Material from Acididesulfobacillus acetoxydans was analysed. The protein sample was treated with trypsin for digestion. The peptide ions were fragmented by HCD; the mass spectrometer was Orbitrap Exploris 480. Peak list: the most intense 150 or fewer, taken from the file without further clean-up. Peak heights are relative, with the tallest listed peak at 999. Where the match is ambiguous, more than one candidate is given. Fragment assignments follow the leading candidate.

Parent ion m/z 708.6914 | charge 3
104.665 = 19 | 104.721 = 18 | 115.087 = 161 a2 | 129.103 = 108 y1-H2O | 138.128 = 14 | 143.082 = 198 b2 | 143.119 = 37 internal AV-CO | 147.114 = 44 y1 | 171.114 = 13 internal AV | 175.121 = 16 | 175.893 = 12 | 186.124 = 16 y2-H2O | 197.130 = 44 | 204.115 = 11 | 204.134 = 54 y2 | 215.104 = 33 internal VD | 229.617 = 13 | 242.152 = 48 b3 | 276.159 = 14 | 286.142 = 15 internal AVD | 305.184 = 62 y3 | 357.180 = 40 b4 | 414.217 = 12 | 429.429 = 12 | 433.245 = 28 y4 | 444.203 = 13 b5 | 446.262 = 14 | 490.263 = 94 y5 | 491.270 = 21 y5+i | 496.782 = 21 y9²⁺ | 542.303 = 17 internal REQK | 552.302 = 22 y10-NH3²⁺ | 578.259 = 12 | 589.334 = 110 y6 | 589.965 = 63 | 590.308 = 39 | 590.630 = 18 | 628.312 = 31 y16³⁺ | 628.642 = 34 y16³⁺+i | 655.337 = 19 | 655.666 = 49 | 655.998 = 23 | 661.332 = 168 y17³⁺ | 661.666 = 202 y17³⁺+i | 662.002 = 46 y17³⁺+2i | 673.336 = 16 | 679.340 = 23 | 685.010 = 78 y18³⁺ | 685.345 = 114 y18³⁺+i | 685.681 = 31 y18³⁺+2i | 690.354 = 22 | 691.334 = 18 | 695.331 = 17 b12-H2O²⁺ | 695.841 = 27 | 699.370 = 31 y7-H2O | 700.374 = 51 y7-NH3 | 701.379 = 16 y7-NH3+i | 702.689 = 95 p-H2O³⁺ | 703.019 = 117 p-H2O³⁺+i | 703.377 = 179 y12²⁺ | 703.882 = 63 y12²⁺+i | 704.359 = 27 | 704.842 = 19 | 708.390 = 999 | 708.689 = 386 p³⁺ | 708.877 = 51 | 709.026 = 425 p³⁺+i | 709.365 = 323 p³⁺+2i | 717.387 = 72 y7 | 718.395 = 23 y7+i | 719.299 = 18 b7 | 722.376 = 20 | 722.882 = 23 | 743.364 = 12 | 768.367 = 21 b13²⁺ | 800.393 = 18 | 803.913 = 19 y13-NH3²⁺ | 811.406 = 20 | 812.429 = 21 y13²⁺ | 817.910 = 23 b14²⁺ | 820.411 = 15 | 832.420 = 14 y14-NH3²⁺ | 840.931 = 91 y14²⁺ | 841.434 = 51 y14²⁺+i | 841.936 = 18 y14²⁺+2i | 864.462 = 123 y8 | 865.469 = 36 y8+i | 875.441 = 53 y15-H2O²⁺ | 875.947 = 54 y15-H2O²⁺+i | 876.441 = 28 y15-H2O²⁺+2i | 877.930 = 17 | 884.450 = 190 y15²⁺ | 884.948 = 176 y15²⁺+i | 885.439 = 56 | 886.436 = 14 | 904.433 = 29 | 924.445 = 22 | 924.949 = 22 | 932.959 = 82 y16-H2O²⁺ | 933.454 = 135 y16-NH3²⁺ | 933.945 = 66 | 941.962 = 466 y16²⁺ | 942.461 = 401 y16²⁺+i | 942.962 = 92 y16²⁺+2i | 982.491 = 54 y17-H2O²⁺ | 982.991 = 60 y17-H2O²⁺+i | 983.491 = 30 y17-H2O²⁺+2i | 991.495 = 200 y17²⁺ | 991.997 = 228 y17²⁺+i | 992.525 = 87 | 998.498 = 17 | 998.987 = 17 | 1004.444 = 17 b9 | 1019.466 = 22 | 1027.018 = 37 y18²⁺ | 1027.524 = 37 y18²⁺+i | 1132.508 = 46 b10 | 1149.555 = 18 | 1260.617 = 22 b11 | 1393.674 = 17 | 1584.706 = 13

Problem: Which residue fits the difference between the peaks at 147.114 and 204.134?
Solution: A difference of 57.020 is observed; it matches glycine (G), residue mass 57.021.

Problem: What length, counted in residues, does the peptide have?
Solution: The peptide is 19 residues long.

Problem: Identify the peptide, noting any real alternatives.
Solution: {"AAVDSGW(+31.99)REQKFQVGQTGK": "90%"}